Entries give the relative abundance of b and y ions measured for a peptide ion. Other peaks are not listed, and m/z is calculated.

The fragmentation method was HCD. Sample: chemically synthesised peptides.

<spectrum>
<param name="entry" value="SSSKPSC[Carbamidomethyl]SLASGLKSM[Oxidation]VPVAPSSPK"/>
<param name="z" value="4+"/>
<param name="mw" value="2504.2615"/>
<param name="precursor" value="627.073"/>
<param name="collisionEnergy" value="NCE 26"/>
<MZ>786.4267 750.9081 782.4407 391.7240 812.8871 862.4213 515.2824 586.3195 707.3922 821.3458 934.4299 503.2371 685.3879 777.7397 175.0713 390.1983 411.1765 467.7186 739.3694 147.1128 244.1656 258.1448 574.2831 842.9688 886.4847 542.2605 734.3138 1005.4670 1115.5765 293.6634 367.6605 441.2582 546.7531 562.3149</MZ>
<intensity>1.00 0.90 0.78 0.56 0.49 0.44 0.34 0.34 0.34 0.29 0.15 0.12 0.12 0.12 0.10 0.10 0.10 0.10 0.10 0.07 0.07 0.07 0.07 0.07 0.07 0.05 0.05 0.05 0.05 0.02 0.02 0.02 0.02 0.02</intensity>
<label>"y16(2+)" "y15(2+)" "y8" "y8(2+)" "b16(2+)" "b17(2+)" "y5" "y6" "y14(2+)" "b8" "b9" "b10(2+)" "y7" "y23(3+)" "b2" "b4" "b8(2+)" "b9(2+)" "b15(2+)" "y1" "y2" "y5(2+)" "b6" "y17(2+)" "y18(2+)" "b16(3+)" "b7" "b10" "y11" "y6(2+)" "b7(2+)" "y9(2+)" "b11(2+)" "y17(3+)"</label>
</spectrum>

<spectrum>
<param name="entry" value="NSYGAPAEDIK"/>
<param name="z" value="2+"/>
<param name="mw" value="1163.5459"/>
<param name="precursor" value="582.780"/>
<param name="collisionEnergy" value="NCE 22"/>
<MZ>800.4149 672.3563 963.4782 202.0822 365.1456 482.2427 743.3934 493.2041 422.1670 525.7587 260.1969 147.1128</MZ>
<intensity>1.00 0.79 0.66 0.40 0.27 0.22 0.14 0.12 0.08 0.08 0.05 0.04</intensity>
<label>"y8" "y6" "y9" "b2" "b3" "y9(2+)" "y7" "b5" "b4" "y10(2+)" "y2" "y1"</label>
</spectrum>

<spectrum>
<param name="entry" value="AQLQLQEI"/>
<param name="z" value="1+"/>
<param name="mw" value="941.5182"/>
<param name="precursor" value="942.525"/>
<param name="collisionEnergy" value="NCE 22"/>
<MZ>811.4308 554.3297 682.3882 441.2456 743.4298 313.1870 630.3457 502.2871 200.1030 389.2031 261.1445</MZ>
<intensity>1.00 0.85 0.75 0.48 0.24 0.22 0.22 0.21 0.15 0.11 0.03</intensity>
<label>"b7" "b5" "b6" "b4" "y6" "b3" "y5" "y4" "b2" "y3" "y2"</label>
</spectrum>

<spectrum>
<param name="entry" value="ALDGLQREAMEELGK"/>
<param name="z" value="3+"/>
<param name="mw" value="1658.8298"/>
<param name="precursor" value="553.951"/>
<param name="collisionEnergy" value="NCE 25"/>
<MZ>738.3616 680.8481 185.1284 595.7953 794.9036 300.1554 652.3373 204.1343 317.2183 531.7661 706.3440 575.3035</MZ>
<intensity>1.00 0.23 0.13 0.06 0.05 0.03 0.03 0.02 0.02 0.02 0.02 0.01</intensity>
<label>"y13(2+)" "y12(2+)" "b2" "y10(2+)" "y14(2+)" "b3" "y11(2+)" "y2" "y3" "y9(2+)" "y6" "y5"</label>
</spectrum>

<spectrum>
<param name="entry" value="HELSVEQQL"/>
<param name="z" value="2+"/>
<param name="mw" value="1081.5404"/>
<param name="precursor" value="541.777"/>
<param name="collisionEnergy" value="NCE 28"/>
<MZ>695.3359 566.2933 823.3945 348.1716 260.1605 467.2249 267.1088 951.4531 380.1928 132.1019 412.2009 476.2302 283.6503 388.2191 517.2617</MZ>
<intensity>1.00 0.68 0.53 0.27 0.23 0.21 0.18 0.18 0.15 0.13 0.13 0.10 0.03 0.03 0.01</intensity>
<label>"b6" "b5" "b7" "b6(2+)" "y2" "b4" "b2" "b8" "b3" "y1" "b7(2+)" "b8(2+)" "b5(2+)" "y3" "y4"</label>
</spectrum>

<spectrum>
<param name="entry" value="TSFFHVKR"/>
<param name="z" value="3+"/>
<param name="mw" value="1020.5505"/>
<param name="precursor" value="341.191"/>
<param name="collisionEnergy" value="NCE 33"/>
<MZ>270.1743 402.2823 175.1190 539.3412 686.4097 343.7085 303.2139 417.2427 189.0870 460.7587 833.4781</MZ>
<intensity>1.00 1.00 0.94 0.91 0.61 0.41 0.39 0.08 0.06 0.05 0.02</intensity>
<label>"y4(2+)" "y3" "y1" "y4" "y5" "y5(2+)" "y2" "y6(2+)" "b2" "y7(2+)" "y6"</label>
</spectrum>

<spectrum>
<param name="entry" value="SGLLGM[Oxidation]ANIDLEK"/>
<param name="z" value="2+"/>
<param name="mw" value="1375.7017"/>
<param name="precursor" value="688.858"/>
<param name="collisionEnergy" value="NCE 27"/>
<MZ>1006.4874 258.1448 560.2894 802.4305 1119.5714 949.4659 504.2664 371.2289 731.3934 617.3505 616.8314 276.1554 389.2395 147.1128 428.2504 475.2366 575.2858 873.4499 988.4768 503.7473 646.3229 645.3421 760.3658 1101.5609 145.0608 1230.6035</MZ>
<intensity>1.00 0.86 0.36 0.24 0.21 0.17 0.16 0.15 0.13 0.10 0.09 0.07 0.07 0.06 0.05 0.05 0.04 0.04 0.04 0.03 0.03 0.02 0.02 0.02 0.01 0.01</intensity>
<label>"y9" "b3" "y10(2+)" "y7" "y10" "y8" "y4" "b4" "y6" "y5" "y11(2+)" "y2" "y3" "y1" "b5" "y8(2+)" "b6" "b9" "b10" "y9(2+)" "b7" "y12(2+)" "b8" "b11" "b2" "b12"</label>
</spectrum>

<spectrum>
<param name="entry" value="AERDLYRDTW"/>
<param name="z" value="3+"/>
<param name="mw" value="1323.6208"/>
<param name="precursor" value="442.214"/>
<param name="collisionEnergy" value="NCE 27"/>
<MZ>560.7727 510.2489 427.2138 627.2991 472.2150 740.3362 205.0972 577.2729 562.7778 585.2991 452.7354 236.6112 201.0870 306.1448 357.1881 748.3624 853.4203 293.1532</MZ>
<intensity>1.00 0.75 0.60 0.30 0.26 0.22 0.21 0.21 0.16 0.16 0.10 0.08 0.03 0.03 0.02 0.02 0.02 0.01</intensity>
<label>"b9(2+)" "b8(2+)" "y6(2+)" "y9(2+)" "b4" "y5" "y1" "y4" "y8(2+)" "b5" "b7(2+)" "b4(2+)" "b2" "y2" "b3" "b6" "y6" "b5(2+)"</label>
</spectrum>

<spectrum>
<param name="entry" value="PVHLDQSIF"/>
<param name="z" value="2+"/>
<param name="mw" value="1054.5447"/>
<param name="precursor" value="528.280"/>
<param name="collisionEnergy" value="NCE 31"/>
<MZ>777.3890 166.0863 345.6821 562.2984 690.3569 389.1981 281.6528 890.4730 334.1874 279.1703</MZ>
<intensity>1.00 0.95 0.24 0.22 0.22 0.21 0.15 0.15 0.12 0.11</intensity>
<label>"b7" "y1" "b6(2+)" "b5" "b6" "b7(2+)" "b5(2+)" "b8" "b3" "y2"</label>
</spectrum>

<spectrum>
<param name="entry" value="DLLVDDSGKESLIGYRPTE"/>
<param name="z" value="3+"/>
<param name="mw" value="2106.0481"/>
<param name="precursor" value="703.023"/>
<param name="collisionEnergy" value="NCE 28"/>
<MZ>722.3468 883.4338 833.8996 229.1183 939.9758 342.2024 835.4308 665.3253 776.3861 718.8726 418.2191 441.2708 1272.6318 1159.5477 346.1609 502.2620 1035.5470 580.2775 675.3566 881.4545 148.0604 948.5149 1164.5895 1072.5157 536.7615 636.8195 646.8459 758.3567 980.5048 556.2977</MZ>
<intensity>1.00 0.88 0.83 0.52 0.47 0.46 0.40 0.21 0.13 0.12 0.11 0.11 0.11 0.10 0.07 0.07 0.06 0.05 0.05 0.05 0.04 0.04 0.04 0.03 0.02 0.02 0.02 0.02 0.02 0.01</intensity>
<label>"y6" "y16(2+)" "y15(2+)" "b2" "y17(2+)" "b3" "y7" "y5" "y14(2+)" "y13(2+)" "y7(2+)" "b4" "b12" "b11" "y3" "y4" "y9" "b11(2+)" "y12(2+)" "b16(2+)" "y1" "y8" "y10" "b10" "b10(2+)" "b12(2+)" "y11(2+)" "b7" "b18(2+)" "b5"</label>
</spectrum>

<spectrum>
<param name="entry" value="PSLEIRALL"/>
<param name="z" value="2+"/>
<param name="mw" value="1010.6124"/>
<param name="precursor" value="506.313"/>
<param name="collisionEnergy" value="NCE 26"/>
<MZ>914.5670 827.5349 714.4509 185.0921 440.7662 585.4083 427.2187 384.2242 472.3242 880.5251 298.1761 767.4410 132.1019 245.1860 348.7056 540.3028 414.2711</MZ>
<intensity>1.00 0.76 0.50 0.39 0.38 0.34 0.15 0.13 0.11 0.10 0.09 0.09 0.07 0.03 0.03 0.03 0.02</intensity>
<label>"y8" "y7" "y6" "b2" "b8(2+)" "y5" "b4" "b7(2+)" "y4" "b8" "b3" "b7" "y1" "y2" "b6(2+)" "b5" "y7(2+)"</label>
</spectrum>

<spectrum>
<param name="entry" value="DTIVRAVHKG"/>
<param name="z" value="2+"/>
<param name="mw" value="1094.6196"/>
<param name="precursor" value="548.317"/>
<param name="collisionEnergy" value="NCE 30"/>
<MZ>510.8011 511.2987 892.4999 204.1343 755.4410 490.8036 341.1932 446.7536 766.4683 440.2798 217.0819 656.3726 667.3998 330.1660 585.3355 879.5523 383.7378</MZ>
<intensity>1.00 0.51 0.40 0.33 0.22 0.15 0.11 0.08 0.05 0.04 0.03 0.03 0.03 0.02 0.02 0.02 0.01</intensity>
<label>"b9(2+)" "y5" "b8" "y2" "b7" "y9(2+)" "y3" "b8(2+)" "y7" "y8(2+)" "b2" "b6" "y6" "b3" "b5" "y8" "y7(2+)"</label>
</spectrum>

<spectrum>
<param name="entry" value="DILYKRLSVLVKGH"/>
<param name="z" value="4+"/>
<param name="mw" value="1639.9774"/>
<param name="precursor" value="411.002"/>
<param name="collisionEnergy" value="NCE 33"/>
<MZ>213.0982 156.0768 471.6294 341.1932 568.8668 650.3984 433.9347 440.2616 650.9030 434.2711 229.1183 553.3456 277.1765 342.2024 504.8193 220.6344 379.5803 326.7107 544.8268 652.4141 706.9404 509.3241 743.4612 370.2267 739.4461</MZ>
<intensity>1.00 0.99 0.93 0.59 0.58 0.53 0.46 0.44 0.42 0.37 0.33 0.24 0.13 0.12 0.08 0.07 0.06 0.03 0.03 0.03 0.03 0.02 0.02 0.01 0.01</intensity>
<label>"y2" "y1" "y12(3+)" "y3" "y10(2+)" "y11(2+)" "y11(3+)" "y4" "b11(2+)" "b11(3+)" "b2" "y5" "y5(2+)" "b3" "y9(2+)" "y4(2+)" "y10(3+)" "y6(2+)" "b9(2+)" "y6" "y12(2+)" "y13(3+)" "b13(2+)" "y7(2+)" "y7"</label>
</spectrum>